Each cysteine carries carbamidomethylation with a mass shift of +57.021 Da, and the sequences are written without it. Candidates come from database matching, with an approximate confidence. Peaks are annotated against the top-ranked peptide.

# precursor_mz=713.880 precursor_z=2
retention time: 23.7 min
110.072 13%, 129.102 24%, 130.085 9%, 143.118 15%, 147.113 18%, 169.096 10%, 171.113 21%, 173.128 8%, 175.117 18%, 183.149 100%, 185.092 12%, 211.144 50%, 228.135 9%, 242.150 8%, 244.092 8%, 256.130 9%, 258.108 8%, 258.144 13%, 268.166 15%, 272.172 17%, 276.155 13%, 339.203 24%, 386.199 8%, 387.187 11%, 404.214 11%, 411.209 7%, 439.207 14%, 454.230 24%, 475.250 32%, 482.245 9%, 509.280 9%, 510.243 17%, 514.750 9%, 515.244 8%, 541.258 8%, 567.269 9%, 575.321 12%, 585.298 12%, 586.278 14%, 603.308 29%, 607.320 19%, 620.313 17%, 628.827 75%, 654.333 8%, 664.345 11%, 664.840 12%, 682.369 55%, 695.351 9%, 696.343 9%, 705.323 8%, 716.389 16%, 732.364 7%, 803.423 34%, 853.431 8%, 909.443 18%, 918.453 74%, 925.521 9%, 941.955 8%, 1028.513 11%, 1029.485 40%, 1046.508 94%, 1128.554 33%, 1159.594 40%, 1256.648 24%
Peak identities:
- y1-H2O, 129.10
- y1-NH3, 130.09
- a2, 143.12
- y1, 147.11
- internal AP, 169.10
- b2, 171.11
- internal PL-CO, 183.15
- internal PL, 211.14
- internal LQ, 242.15
- internal QD, 244.09
- internal QE, 258.11
- y2-H2O, 258.14
- b3, 268.17
- y2, 276.16
- internal PLQ, 339.20
- y3-H2O, 386.20
- y3-NH3, 387.19
- y3, 404.21
- internal PLQD, 454.23
- y4, 475.25
- y9-H2O 2+, 514.75
- y9-NH3 2+, 515.24
- internal PLQDS, 541.26
- y5-H2O, 585.30
- y5-NH3, 586.28
- y5, 603.31
- y11-NH3 2+, 620.31
- y11 2+, 628.83
- y12 2+, 664.35
- y6, 716.39
- y7, 803.42
- y8, 918.45
- y9-NH3, 1029.49
- y9, 1046.51
- y10, 1159.59
- y11, 1256.65
Interpretation: VAPLQDSIQAQEK (confident)
Mods: none; Matched intensity: 71%; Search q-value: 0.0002; Protein match: Envoplakin (EVPL, E1B9N6); Measured neutral mass: 1425.745 Da; Residues the ladder does not order: none

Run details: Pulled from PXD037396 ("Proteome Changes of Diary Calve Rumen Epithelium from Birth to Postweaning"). The sample was prepared from Bos taurus. Sample details: strain: Holstein; material: rumen epithelium. Proteins were subjected to digestion with trypsin. The mass spectrometer used was Q Exactive HF, with HCD as the fragmentation method.